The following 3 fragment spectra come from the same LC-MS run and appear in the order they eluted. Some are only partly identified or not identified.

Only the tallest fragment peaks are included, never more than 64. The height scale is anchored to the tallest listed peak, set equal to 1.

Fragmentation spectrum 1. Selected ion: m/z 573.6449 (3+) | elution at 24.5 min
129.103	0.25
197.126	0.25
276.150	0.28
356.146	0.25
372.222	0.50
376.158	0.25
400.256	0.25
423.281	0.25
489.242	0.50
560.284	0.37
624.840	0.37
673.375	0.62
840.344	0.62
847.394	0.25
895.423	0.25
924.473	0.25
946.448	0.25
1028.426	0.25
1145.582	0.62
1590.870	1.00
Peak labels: none
Interpretation: no reliable match
Measured neutral mass: 1717.913 Da

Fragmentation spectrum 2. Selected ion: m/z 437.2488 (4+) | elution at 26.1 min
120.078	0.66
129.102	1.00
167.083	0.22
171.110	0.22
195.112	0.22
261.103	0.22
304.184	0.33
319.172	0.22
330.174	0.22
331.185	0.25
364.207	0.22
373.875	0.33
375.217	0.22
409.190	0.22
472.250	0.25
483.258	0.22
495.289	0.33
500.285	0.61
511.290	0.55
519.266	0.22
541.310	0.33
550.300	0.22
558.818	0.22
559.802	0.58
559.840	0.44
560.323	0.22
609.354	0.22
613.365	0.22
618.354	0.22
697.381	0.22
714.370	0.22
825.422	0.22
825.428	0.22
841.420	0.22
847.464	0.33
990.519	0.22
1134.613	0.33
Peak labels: none
Interpretation: no peptide assigned
Measured neutral mass: 1744.966 Da

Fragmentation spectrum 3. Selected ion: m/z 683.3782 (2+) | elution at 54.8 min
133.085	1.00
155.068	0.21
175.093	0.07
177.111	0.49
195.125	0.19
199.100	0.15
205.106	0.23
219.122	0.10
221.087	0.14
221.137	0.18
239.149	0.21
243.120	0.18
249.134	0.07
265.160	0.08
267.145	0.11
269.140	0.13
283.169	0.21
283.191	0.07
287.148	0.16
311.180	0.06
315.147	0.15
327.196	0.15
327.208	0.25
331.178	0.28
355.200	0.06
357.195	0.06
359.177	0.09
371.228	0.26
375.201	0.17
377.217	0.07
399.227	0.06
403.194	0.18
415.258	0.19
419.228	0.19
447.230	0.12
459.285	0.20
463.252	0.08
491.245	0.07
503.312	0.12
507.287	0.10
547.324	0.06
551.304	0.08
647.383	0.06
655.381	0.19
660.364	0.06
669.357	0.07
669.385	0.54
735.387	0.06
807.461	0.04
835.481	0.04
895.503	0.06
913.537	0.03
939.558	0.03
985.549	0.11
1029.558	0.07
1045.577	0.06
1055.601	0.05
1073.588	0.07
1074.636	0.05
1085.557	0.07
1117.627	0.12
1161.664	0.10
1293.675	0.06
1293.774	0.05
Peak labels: none
Interpretation: unknown
Measured neutral mass: 1364.742 Da

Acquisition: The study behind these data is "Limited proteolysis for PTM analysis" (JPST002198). A mycobacterial DNA-binding protein with a long lysine-rich intrinsically disordered region was analysed for post-translational modifications by limited trypsin proteolysis. The native mycobacterial protein was compared with a recombinant version expressed in E. coli, which lacked the lysine methylation. Digestion enzyme: trypsin. Spectra from TripleTOF 5600.